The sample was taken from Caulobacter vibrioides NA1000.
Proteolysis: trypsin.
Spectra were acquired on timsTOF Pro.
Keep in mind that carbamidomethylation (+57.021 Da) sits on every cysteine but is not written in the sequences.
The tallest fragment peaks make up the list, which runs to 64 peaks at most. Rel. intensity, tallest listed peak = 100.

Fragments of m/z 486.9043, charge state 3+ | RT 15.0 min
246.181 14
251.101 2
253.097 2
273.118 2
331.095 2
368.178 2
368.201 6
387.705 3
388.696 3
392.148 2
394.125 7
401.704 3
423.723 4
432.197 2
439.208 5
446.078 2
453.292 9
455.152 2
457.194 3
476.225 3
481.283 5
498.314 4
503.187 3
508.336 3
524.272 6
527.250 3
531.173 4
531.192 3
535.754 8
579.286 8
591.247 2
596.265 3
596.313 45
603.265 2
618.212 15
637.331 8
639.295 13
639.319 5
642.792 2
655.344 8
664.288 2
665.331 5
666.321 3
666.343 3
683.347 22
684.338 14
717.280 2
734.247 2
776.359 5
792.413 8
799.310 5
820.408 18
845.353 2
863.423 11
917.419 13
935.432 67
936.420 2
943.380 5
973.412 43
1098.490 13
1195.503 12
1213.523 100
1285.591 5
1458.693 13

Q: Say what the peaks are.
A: 246.181 = y2; 368.201 = b3; 394.125 = DYD internal; 401.704 = b7-H2O^2; 432.197 = y7^2; 453.292 = a4; 455.152 = DSHD internal; 481.283 = b4; 503.187 = SHDY internal; 524.272 = y4; 579.286 = b5-NH3; 596.313 = b5; 603.265 = y10^2; 639.295 = y5; 642.792 = y11-H2O^2; 665.331 = b6-H2O; 666.321 = b6-NH3; 683.347 = b6; 776.359 = y6; 792.413 = a7; 820.408 = b7; 917.419 = b8-H2O; 935.432 = b8; 1098.490 = b9; 1195.503 = b10-H2O; 1213.523 = b10; 1285.591 = y11-NH3; 1458.693 = parent

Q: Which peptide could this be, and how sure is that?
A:
1. RPNIDSHDYDVK	99%

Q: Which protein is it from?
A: Translation initiation factor IF-3 (infC, B8H312), residues 96 to 107.

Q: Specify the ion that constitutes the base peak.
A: m/z 1213.523, ion b10, the first 10 residues (RPNIDSHDYD), charge 1+.

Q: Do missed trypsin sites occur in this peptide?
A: Count: 0.

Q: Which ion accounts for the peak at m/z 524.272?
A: m/z 524.272: y4, the last 4 residues (YDVK), charge 1+.